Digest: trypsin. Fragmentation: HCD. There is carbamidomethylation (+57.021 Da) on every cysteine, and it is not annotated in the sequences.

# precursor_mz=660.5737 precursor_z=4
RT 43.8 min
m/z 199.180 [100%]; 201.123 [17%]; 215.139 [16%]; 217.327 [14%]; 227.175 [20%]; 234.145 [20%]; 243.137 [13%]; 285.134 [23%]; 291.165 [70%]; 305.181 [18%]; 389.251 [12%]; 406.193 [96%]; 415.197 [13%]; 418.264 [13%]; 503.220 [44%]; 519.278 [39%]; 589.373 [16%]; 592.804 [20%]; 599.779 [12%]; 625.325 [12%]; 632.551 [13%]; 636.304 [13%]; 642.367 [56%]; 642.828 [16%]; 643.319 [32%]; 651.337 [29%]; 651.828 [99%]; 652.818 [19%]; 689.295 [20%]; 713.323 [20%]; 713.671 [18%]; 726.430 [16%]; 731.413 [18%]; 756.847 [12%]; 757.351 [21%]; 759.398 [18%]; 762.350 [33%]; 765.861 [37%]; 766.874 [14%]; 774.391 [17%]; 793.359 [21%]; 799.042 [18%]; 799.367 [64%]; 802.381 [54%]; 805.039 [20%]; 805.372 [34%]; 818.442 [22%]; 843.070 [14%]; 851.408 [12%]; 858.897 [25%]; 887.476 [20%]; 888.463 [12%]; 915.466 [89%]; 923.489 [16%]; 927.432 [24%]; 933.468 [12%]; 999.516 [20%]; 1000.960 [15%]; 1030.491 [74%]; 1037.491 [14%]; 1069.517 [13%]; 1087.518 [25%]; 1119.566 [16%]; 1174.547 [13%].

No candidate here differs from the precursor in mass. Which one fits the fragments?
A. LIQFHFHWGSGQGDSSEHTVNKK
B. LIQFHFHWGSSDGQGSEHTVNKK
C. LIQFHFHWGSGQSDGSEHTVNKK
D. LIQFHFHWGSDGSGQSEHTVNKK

Final answer: B, LIQFHFHWGSSDGQGSEHTVNKK.

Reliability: near certain
Peaks accounted for: 389.25 y(3), 589.37 y(5), 726.43 y(6), 999.52 y(9), 592.80 y(11)++, 765.86 y(15)++, 858.90 y(16)++, 927.43 y(17)++, 1000.96 y(18)++, 713.32 y(19)+++, 762.35 y(20)+++, 805.04 y(21)+++, 227.18 b(2), 923.49 b(7), 756.85 b(13)++, 757.35 y(15)-NH3++, 199.18 a(2), 805.37 y(21)+++ isotope